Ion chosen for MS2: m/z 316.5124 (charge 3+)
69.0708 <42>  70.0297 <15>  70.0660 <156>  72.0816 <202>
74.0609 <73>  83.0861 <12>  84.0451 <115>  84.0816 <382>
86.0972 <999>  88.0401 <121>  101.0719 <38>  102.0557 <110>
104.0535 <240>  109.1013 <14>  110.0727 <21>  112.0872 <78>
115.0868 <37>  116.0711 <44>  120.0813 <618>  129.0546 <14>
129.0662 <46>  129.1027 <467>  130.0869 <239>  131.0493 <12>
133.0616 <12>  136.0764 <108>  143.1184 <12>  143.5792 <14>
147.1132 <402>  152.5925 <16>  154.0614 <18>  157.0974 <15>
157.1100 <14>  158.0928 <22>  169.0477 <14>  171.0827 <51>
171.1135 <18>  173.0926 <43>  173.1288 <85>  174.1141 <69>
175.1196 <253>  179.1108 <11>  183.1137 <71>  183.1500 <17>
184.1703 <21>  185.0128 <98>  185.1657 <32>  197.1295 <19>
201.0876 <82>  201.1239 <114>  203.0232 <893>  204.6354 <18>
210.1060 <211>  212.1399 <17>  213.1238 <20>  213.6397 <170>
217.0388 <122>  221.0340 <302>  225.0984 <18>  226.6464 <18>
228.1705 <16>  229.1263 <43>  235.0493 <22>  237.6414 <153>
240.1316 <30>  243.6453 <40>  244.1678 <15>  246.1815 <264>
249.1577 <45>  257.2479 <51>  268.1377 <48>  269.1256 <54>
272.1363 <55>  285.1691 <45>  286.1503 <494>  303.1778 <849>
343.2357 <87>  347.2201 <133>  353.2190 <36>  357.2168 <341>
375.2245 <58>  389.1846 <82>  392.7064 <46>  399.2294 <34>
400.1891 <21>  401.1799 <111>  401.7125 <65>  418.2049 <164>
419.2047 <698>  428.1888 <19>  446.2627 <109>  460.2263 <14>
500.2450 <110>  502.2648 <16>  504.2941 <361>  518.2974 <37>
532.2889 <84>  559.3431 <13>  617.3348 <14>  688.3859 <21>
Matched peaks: [(147.1132, "y1"), (74.0609, "y1++"), (246.1815, "y2"), (375.2245, "y3"), (446.2627, "y4"), (559.3431, "y5"), (688.3859, "y6"), (389.1846, "b3"), (502.2648, "b4"), (129.1027, "y1-H2O"), (130.0869, "y1-NH3"), (228.1705, "y2-H2O"), (357.2168, "y3-H2O"), (179.1108, "y3-H2O++"), (392.7064, "b7-NH3++"), (72.0816, "immonium V"), (84.0451, "immonium E-H2O"), (84.0816, "immonium K-NH3"), (86.0972, "immonium L/I"), (102.0557, "immonium E"), (104.0535, "immonium M")]
Sequence: MKEIAEVK [99%]
Elemental formula: C41H74N10O13S
Precursor error: -0.4 ppm
Protein: non-chaperonin molecular chaperone ATPase (SMACR_04972, A0A8S8ZGD3)
Residues: 198-205

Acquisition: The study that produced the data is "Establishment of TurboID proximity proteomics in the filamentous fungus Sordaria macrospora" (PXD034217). The sample is from Sordaria macrospora. Experimental condition: material: mycelium; medium: Sordaria Westergaard's medium with 50 nM biotin and 40 mg/L arginine; time: 4 days growth; treatment: biotin boost 10 µM, 30 min; extract: biotin affinity purification (Strep-Tactin). Digestion of the proteins employed trypsin. Measured on Q Exactive HF. Multiply charged fragments may be listed at their singly charged m/z, since the data were charge-deconvoluted.